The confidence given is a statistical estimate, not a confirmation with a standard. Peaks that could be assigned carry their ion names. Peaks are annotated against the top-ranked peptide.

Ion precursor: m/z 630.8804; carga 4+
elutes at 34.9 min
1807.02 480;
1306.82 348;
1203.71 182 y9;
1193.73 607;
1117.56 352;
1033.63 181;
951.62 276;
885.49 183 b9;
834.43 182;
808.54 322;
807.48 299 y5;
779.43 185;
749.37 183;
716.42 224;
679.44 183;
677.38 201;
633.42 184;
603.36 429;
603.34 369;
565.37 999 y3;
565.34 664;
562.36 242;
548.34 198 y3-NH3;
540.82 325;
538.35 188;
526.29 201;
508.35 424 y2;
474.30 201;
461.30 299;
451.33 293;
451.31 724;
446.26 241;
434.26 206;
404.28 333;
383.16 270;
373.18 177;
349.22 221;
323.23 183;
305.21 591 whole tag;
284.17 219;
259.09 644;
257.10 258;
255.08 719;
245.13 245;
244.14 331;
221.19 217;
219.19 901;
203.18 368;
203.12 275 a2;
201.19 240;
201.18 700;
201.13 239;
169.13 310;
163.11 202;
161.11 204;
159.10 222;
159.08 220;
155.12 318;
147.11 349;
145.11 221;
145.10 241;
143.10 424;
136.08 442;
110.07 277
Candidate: VMTAAAQLVK(+304.21)PVSLELGGK(+304.21) [likely, 65%]; anything else [long shot, 35%]
Observed mass: 2519.492 Da

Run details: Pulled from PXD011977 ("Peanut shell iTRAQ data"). This one is from Arachis hypogaea. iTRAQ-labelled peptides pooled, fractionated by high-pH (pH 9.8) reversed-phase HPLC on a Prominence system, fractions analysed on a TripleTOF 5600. Peptides were generated by digestion with trypsin. MS/MS acquired on TripleTOF 5600.